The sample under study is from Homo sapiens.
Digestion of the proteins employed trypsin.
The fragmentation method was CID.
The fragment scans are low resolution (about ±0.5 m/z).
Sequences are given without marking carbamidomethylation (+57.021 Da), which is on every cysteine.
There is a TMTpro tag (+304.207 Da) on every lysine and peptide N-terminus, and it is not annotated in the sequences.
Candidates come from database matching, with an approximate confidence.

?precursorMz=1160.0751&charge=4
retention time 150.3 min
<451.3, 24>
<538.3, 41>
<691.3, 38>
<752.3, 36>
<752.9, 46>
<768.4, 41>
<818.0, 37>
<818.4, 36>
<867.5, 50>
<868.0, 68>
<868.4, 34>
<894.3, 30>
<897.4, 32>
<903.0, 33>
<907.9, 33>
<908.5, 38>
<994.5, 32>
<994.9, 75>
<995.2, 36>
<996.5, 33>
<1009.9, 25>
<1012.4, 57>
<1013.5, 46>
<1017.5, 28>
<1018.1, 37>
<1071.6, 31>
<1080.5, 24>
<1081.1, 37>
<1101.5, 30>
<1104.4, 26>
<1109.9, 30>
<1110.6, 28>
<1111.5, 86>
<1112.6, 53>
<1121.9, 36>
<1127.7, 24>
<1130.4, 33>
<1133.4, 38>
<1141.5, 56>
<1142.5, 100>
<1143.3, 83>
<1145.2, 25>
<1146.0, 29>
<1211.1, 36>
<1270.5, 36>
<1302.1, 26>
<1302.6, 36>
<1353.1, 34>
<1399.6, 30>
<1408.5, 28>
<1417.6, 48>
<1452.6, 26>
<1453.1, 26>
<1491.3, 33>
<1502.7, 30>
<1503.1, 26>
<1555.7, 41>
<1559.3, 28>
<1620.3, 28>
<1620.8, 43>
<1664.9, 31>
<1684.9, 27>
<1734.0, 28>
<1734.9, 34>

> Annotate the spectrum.
451.3 = y1, 538.3 = y2, 768.4 = y4, 897.4 = y5, 1012.4 = y6, 1141.5 = y7, 1270.5 = y8, 1399.6 = y9, 1302.6 = y16^2, 1353.1 = y17^2, 1417.6 = y18^2, 1452.6 = y19^2, 1502.7 = y20^2, 691.3 = b4, 996.5 = b7, 1111.5 = b8, 1734.0 = b14, 1018.1 = b17^2, 1491.3 = b22^2, 1555.7 = b23^2, 1620.3 = b24^2, 1013.5 = y6 isotope, 1112.6 = b8 isotope, 1734.9 = b14 isotope

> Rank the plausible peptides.
TDVATGFDPLSLLVAETEQQQKEEEEEDEDDSK
Posterior probability: 0.99
Competing matches: nothing close

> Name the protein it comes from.
C-myc promoter-binding protein (DENND4A, Q7Z401), residues 1161 to 1193.

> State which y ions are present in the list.
y1, y2, y4, y5, y6, y7, y8, y9, y16, y17, y18, y19 and y20.

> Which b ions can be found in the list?
b4, b7, b8, b14, b17, b22, b23 and b24.

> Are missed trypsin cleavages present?
Count: 1. Location: after K22.